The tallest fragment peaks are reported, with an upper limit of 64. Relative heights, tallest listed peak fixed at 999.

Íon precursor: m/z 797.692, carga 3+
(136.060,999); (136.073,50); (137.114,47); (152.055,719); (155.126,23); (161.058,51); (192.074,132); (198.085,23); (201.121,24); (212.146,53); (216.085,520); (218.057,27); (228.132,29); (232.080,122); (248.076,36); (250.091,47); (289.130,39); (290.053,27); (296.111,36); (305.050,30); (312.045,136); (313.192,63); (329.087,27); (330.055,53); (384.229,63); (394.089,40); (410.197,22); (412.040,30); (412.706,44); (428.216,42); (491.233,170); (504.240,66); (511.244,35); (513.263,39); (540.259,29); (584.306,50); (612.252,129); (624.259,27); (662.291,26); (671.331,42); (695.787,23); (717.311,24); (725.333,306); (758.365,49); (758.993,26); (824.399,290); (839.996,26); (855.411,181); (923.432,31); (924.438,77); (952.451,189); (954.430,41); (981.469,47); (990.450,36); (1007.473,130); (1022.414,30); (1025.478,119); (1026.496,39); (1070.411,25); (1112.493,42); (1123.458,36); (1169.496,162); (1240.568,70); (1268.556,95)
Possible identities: {"R[Label:13C(6)15N(4)]QDSDLVQC[Carbamidomethyl]GVTS[Phospho]PSSAEATGK[Label:13C(6)15N(2)]": 0.98}
Elemental formula: C79[13C]12H154N23[15N]6O41PS; Intensity explained: 37%; Protein: Chromobox protein homolog 8 (CBX8, Q9HC52); Location: 253-274; Organism: Homo sapiens; Measured neutral mass: 2390.054 Da
Interpreted peaks: y1 at 155.126; y2 at 212.146; y3 at 313.192; y4 at 384.229; y5 at 513.263; y6 at 584.306; y7 at 671.331; y8 at 758.365; y9 at 855.411; y9++ at 428.216; y10 at 1022.414; y11 at 1123.458; b3 at 410.197; b5 at 612.252; b6 at 725.333; b7 at 824.399; b7++ at 412.706; b8 at 952.451; b9 at 1112.493; b10 at 1169.496; b11 at 1268.556; y1-H2O at 137.114; y10-H3PO4 at 924.438; y11-H3PO4 at 1025.478; a11 at 1240.568; y11-H3PO4 isotope at 1026.496

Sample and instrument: Sample organism: Homo sapiens. Tandem mass spectra were obtained on Orbitrap Fusion.